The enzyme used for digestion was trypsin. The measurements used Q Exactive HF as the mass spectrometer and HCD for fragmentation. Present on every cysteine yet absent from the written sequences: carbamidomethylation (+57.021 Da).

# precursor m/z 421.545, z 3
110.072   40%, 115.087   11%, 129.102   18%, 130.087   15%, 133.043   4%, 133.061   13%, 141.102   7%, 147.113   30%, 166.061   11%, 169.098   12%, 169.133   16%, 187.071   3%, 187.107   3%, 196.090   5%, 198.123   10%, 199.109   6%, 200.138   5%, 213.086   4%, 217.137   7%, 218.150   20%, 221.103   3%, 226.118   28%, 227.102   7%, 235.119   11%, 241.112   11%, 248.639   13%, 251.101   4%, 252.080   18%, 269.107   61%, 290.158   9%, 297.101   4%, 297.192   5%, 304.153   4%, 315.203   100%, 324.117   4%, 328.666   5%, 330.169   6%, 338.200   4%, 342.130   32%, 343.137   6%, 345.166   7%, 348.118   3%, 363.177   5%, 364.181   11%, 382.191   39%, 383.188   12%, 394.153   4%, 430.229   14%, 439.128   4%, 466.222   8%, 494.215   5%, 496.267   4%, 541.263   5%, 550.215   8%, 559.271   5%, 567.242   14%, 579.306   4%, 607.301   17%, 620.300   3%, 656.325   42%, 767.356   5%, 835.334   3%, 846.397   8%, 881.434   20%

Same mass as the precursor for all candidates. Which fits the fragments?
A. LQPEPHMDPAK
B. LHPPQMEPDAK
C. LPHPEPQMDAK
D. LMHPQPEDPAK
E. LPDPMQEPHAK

It's D: LMHPQPEDPAK.

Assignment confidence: very high, 99%
Labelled peaks:
110.072 imm(H)
129.102 y1-H2O
130.087 y1-NH3
141.102 int(PA-CO)
147.113 y1
169.098 int(PA)
198.123 int(PQ-CO)
199.109 int(PE-CO)
200.138 y2-H2O
213.086 int(DP)
217.137 a2
218.150 y2
226.118 int(PQ)
227.102 int(PE)
235.119 int(HP)
241.112 int(MH-CO)
269.107 int(MH)
297.192 y3-H2O
304.153 b5(2+)
315.203 y3
324.117 int(PED-H2O)
328.666 y6(2+)
342.130 int(PED)
363.177 int(HPQ)
364.181 b3-H2O
382.191 b3
430.229 y4
494.215 int(MHPQ)
541.263 y5-H2O
559.271 y5
567.242 int(PQPED)
579.306 a5
607.301 b5
656.325 y6
767.356 y7-NH3
881.434 y8